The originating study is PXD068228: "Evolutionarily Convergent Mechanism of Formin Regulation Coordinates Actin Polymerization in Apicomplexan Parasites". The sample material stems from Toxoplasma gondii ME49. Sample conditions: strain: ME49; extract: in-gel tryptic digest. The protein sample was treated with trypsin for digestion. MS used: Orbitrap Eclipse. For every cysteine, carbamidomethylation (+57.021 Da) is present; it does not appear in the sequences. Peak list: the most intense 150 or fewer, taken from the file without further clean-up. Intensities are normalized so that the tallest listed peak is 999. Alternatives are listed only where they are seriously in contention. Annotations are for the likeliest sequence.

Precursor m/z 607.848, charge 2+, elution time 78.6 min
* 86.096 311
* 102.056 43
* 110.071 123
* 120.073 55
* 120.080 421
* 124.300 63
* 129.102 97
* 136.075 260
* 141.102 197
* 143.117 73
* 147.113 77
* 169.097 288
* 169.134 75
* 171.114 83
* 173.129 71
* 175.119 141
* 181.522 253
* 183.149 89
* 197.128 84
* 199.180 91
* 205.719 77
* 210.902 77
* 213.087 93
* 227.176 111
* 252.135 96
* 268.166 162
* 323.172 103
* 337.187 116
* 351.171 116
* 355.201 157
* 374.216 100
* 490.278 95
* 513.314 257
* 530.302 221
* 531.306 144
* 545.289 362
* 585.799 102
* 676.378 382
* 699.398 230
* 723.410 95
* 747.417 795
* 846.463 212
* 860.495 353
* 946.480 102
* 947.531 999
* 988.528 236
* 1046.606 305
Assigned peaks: 175.119 -> y1 +R; 490.278 -> y4 +FAP; 676.378 -> y6 +SV; 747.417 -> y7 +A; 374.216 -> y7²⁺; 860.495 -> y8 +I; 947.531 -> y9 +S; 1046.606 -> y10 +V; 169.097 -> b2 +AP; 268.166 -> b3 +V; 355.201 -> b4 +S; 337.187 -> b4-H2O; 141.102 -> a2; 169.134 -> internal PV-CO; 197.128 -> internal PV; 86.096 -> immonium L/I; 120.080 -> immonium F
Proposed peptide: APVSIASVFAPR 0.99
Chemical formula: C56H91N15O15
Calculated mass: 1213.6819 Da
From protein: Macro domain-containing protein (TGME49_240250, A0A125YII6)
Protein positions: 216-227
Organism: Toxoplasma gondii
Measured neutral mass: 1213.681 Da